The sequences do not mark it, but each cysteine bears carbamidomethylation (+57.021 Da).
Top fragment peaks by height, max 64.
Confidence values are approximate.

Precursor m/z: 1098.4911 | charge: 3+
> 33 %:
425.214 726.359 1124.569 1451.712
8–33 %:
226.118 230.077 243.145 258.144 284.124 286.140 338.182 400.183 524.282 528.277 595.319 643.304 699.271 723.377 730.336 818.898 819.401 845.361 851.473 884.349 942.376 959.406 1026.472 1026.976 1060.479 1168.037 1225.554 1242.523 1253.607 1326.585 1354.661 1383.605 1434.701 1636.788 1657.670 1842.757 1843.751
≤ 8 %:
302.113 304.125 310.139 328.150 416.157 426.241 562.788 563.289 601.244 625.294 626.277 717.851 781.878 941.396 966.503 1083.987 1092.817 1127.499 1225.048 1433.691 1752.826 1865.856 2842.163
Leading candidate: DGLNKDSDNPADWNDGQPTEGTDKQAVSYR [0.99]
Modifications: none
Calculated monoisotopic mass: 3292.4505 Da
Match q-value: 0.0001
Observed mass: 3292.451 Da
Residues whose order the peaks leave open: D1-L3, P10-A11, N14-D15, G16-Q17, G21-T22, Y29-R30
What each peak is: 226.12: int(QP) | 230.08: int(DN) | 243.15: int(NK) | 258.14: a3 | 284.12: int(PAD) | 286.14: b3 | 302.11: int(DW) | 310.14: int(PTE-H2O) | 328.15: int(PTE) | 338.18: y2 | 400.18: b4 | 416.16: int(DWN) | 425.21: y3 | 426.24: y7++ | 524.28: y4 | 528.28: b5 | 562.79: y10++ | 563.29: y10++ 13C | 595.32: y5 | 601.24: int(PTEGTD) | 625.29: b6-H2O | 626.28: b6-NH3 | 643.30: b6 | 699.27: int(PADWND) | 717.85: y13-NH3++ | 723.38: y6 | 726.36: y13++ | 730.34: b7 | 781.88: y14-NH3++ | 818.90: y15++ | 819.40: y15++ 13C | 845.36: b8 | 851.47: y7 | 941.40: b9-H2O | 942.38: b9-NH3 | 959.41: b9 | 966.50: y8 | 1026.47: y18++ | 1026.98: y18++ 13C | 1083.99: y19++ | 1092.82: prec-NH3+++ | 1124.57: y10 | 1127.50: b11 | 1168.04: y21++ | 1225.05: y22++ | 1225.55: y22++ 13C | 1242.52: b12 | 1253.61: y11 | 1354.66: y12 | 1383.61: y25++ | 1433.69: y13-H2O | 1434.70: y13-H2O 13C | 1451.71: y13 | 1636.79: y15 | 1657.67: b15 | 1842.76: b17 | 1843.75: b17 13C | 1865.86: y17

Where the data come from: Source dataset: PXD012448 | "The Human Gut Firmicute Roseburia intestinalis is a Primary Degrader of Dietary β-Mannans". This sample is of Roseburia intestinalis L1-82 origin. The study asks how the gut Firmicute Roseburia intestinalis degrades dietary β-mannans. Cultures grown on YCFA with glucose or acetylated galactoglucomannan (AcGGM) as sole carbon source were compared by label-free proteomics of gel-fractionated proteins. Sample details: strain: L1-82; genome: PRJNA30005; medium: YCFA with 0.5% glucose; time: mid-exponential phase. The sample was digested using trypsin. Spectra from Q Exactive, fragmentation method HCD.